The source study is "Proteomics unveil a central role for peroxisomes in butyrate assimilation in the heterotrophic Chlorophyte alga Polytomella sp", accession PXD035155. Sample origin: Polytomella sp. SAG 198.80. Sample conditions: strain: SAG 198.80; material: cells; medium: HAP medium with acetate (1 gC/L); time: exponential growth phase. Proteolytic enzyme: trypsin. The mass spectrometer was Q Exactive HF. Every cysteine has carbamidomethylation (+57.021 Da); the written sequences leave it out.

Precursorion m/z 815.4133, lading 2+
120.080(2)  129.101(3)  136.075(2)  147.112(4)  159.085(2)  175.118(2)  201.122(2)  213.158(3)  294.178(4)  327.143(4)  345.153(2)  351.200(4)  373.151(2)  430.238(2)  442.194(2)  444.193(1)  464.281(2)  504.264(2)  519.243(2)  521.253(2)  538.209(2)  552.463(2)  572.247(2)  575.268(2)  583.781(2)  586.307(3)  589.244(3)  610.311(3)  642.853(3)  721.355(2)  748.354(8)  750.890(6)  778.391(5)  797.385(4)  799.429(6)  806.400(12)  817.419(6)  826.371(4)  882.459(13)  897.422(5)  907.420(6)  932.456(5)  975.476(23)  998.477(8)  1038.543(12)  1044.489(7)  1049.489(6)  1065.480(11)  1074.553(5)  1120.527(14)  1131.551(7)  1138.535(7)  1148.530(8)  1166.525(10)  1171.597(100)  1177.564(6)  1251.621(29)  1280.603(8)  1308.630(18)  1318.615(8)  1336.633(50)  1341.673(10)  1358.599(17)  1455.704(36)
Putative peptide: ESEFVRPGYTLGFK
Confidence: 99%
Other possibilities: none in contention
Calculated mass: 1628.8199 Da
Cleavages seen: 9 of 13
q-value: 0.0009
Marked peaks: 147.112 y1, 294.178 y2, 351.200 y3, 464.281 y4, 882.459 y8, 1038.543 y9, 642.853 y11²⁺, 750.890 y13²⁺, 748.354 b6, 1065.480 b9, 1166.525 b10, 583.781 b10²⁺, 1336.633 b12, 129.101 y1-H2O, 1148.530 b10-H2O, 575.268 b10-NH3²⁺, 1318.615 b12-H2O, 1138.535 a10, 806.400 parent-H2O²⁺, 120.080 immonium F, 136.075 immonium Y
Likely also present: WTGIPVSQLQQSER (2+), giving 175.118 y1, 345.153 b3, 519.243 y4, 975.476 y8, 1171.597 y10